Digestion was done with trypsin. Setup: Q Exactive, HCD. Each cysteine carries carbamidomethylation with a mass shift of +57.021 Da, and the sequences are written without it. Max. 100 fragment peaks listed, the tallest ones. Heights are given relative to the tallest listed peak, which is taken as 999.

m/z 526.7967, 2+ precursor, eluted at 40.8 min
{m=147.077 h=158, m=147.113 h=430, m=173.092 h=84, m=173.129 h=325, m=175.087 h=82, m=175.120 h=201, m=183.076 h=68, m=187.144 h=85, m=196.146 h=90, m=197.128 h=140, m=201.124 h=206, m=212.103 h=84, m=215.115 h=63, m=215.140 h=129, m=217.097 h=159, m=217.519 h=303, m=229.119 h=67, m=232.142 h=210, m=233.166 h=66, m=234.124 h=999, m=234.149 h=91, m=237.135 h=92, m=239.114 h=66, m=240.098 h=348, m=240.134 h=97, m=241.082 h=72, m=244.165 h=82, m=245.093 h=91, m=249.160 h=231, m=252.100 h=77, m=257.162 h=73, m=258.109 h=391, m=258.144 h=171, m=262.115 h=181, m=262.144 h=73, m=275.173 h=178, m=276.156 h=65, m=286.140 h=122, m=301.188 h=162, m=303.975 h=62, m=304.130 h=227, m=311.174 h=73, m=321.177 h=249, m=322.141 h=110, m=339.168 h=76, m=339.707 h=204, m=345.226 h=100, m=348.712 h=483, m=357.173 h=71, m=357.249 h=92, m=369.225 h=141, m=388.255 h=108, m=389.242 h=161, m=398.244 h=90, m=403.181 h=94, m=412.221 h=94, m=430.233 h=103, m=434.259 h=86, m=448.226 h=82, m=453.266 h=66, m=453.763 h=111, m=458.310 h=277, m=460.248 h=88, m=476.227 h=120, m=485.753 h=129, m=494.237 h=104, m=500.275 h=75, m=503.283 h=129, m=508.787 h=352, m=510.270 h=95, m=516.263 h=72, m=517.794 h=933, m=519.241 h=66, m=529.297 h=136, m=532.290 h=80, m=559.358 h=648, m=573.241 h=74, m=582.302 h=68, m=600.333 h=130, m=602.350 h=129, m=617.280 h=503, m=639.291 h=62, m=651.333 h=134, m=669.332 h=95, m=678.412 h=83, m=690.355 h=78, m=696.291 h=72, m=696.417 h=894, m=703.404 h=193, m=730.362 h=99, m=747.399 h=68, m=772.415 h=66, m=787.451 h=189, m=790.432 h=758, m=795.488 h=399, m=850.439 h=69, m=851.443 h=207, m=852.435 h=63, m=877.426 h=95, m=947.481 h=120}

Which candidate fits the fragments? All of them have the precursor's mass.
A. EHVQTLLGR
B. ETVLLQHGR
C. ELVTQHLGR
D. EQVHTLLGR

(D)
Matches (b and y ions) = 6 for A, 2 for B, 3 for C and 12 for D.

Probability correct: 99%
Peak assignments:
175.120,y1+
215.115,y2-NH3+
232.142,y2+
240.098,b2-H2O+
241.082,b2-NH3+
258.109,b2+
339.168,b3-H2O+
339.707,y6-H2O++
345.226,y3+
348.712,y6++
357.173,b3+
389.242,y7-H2O++
398.244,y7++
453.266,y8-H2O++
453.763,y8-NH3++
458.310,y4+
476.227,b4-H2O+
494.237,b4+
517.794,parent-H2O++
559.358,y5+
678.412,y6-H2O+
690.355,b6-H2O+
696.417,y6+
795.488,y7+